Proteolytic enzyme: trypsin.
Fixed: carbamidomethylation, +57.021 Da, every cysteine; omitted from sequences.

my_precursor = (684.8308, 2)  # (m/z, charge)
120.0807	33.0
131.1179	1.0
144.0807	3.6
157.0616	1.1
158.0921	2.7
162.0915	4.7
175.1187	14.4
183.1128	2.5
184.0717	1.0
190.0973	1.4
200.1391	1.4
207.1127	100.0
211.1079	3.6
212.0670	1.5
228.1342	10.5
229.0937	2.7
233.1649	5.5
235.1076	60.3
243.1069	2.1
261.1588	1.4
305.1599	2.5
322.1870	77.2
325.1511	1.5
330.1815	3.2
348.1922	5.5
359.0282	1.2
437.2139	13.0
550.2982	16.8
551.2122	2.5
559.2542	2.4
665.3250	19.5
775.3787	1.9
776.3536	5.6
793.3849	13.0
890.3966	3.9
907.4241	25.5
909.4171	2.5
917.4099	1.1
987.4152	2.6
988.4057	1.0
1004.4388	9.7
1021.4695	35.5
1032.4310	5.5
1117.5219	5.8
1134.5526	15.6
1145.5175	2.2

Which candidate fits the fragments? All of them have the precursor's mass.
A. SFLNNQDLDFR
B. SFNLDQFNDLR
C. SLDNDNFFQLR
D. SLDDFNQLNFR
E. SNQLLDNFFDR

Candidate A.

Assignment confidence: 99%
Peak labels:
120.08  immonium F
158.09  y1-NH3+
175.12  y1+
200.14  internal LN-CO
207.11  a2+
228.13  internal LN
229.09  internal NN
233.16  internal FL-CO
235.11  b2+
243.11  internal NQ
261.16  internal FL
305.16  y2-NH3+
322.19  y2+
330.18  b3-H2O+
348.19  b3+
437.21  y3+
550.30  y4+
559.25  b5-NH3+
665.33  y5+
775.38  y6-H2O+
776.35  y6-NH3+
793.38  y6+
890.40  y7-NH3+
907.42  y7+
1004.44  y8-NH3+
1021.47  y8+
1117.52  y9-NH3+
1134.55  y9+